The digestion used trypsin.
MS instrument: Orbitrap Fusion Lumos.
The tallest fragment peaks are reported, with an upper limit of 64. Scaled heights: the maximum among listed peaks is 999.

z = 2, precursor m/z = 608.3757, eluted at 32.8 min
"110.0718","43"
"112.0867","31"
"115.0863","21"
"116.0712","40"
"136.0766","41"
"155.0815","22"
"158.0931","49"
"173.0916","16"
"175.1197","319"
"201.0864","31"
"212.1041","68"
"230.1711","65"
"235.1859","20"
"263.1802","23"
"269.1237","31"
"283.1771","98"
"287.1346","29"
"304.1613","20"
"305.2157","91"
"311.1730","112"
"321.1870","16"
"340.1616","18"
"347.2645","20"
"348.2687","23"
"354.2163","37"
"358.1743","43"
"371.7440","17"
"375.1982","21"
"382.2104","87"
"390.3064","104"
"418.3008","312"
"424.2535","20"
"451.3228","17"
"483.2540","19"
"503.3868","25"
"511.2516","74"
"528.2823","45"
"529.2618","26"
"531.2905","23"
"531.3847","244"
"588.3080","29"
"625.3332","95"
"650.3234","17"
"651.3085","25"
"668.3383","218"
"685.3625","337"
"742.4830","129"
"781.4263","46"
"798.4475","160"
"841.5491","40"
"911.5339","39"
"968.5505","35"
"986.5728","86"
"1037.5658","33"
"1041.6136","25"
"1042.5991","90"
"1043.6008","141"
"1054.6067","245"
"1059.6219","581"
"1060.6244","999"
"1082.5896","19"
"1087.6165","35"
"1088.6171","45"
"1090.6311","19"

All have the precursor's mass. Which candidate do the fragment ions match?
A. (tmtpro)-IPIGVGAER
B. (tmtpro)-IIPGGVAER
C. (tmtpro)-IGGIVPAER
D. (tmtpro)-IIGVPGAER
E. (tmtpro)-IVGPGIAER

Pick B, (tmtpro)-IIPGGVAER. Matched b and y ions by option: 9 for A, 12 for B, 7 for C, 9 for D and 7 for E.

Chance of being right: 99%
Fragment annotation: 112.09 [imm(R-NH3)] | 158.09 [y1-NH3+] | 175.12 [y1+] | 212.10 [internal PGG] | 287.13 [y2-NH3+] | 304.16 [y2+] | 305.22 [whole tag] | 311.17 [internal PGGV] | 358.17 [y3-NH3+] | 375.20 [y3+] | 382.21 [internal PGGVA] | 390.31 [a1+] | 418.30 [b1+] | 503.39 [a2+] | 511.25 [internal PGGVAE] | 531.29 [y5+] | 531.38 [b2+] | 588.31 [y6+] | 668.34 [y7-NH3+] | 685.36 [y7+] | 742.48 [b5+] | 781.43 [y8-NH3+] | 798.45 [y8+] | 841.55 [b6+] | 1041.61 [b8+]